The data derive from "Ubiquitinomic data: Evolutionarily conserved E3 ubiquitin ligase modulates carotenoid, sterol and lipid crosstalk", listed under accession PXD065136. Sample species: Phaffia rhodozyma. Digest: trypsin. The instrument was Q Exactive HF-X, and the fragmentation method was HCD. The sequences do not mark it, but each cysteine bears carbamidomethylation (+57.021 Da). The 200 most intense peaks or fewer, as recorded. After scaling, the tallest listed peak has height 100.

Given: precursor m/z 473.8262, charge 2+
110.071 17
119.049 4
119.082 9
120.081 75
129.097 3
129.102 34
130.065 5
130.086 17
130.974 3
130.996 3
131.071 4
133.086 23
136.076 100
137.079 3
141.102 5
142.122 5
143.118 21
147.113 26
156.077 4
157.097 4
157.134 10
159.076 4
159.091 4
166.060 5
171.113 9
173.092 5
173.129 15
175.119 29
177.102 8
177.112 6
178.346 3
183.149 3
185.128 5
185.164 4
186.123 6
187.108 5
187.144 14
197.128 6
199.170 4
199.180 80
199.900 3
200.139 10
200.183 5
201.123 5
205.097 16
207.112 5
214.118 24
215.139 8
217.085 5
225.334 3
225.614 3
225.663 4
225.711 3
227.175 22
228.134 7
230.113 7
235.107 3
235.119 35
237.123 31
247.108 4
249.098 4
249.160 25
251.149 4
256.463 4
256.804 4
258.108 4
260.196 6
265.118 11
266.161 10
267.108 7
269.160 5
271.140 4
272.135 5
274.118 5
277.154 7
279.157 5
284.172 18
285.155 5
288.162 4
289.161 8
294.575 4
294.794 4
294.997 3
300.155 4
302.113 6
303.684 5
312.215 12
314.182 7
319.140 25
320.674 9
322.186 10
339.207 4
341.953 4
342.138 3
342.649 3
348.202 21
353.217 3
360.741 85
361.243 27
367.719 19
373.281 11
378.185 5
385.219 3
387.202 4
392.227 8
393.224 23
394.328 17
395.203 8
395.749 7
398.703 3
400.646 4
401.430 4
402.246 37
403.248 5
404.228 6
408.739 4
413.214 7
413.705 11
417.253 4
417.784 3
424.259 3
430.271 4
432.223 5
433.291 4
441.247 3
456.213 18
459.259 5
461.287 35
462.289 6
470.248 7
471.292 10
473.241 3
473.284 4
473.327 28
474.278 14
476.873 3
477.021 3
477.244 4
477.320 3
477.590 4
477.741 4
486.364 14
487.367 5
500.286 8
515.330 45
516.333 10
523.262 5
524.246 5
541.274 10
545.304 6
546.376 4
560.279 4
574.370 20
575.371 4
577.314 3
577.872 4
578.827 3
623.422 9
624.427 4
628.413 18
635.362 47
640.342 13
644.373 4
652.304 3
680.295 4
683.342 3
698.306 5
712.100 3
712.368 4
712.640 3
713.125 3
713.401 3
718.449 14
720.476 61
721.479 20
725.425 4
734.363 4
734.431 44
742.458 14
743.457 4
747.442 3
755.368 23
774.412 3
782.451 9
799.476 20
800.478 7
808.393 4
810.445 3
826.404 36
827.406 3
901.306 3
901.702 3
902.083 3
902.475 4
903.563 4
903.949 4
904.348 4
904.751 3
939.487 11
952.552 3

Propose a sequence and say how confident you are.
LLPHIIIK
Probability: 0.99

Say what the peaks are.
147.113 [y1 +K], 260.196 [y2 +I], 373.281 [y3 +I], 486.364 [y4 +I], 623.422 [y5 +H], 312.215 [y5^2], 720.476 [y6 +P], 360.741 [y6^2], 227.175 [b2 +LL], 461.287 [b4 +PH], 574.370 [b5 +I], 129.102 [y1-H2O], 130.086 [y1-NH3], 199.180 [a2], 433.291 [a4], 546.376 [a5], 348.202 [internal-LPH], 477.320 [internal-HIII], 110.071 [immonium H], 200.183 [a2 13C], 361.243 [y6^2 13C], 462.289 [b4 13C], 487.367 [y4 13C], 575.371 [b5 13C], 624.427 [y5 13C], 721.479 [y6 13C]
Apparently also in the isolation window: FGNLIINR, 2+, precursor 473.78. Ions: 175.119 [y1], 205.097 [b2], 289.161 [y2], 319.140 [b3], 402.246 [y3], 432.223 [b4], 515.330 [y4], 545.304 [b5], 628.413 [y5], 742.458 [y6], 799.476 [y7]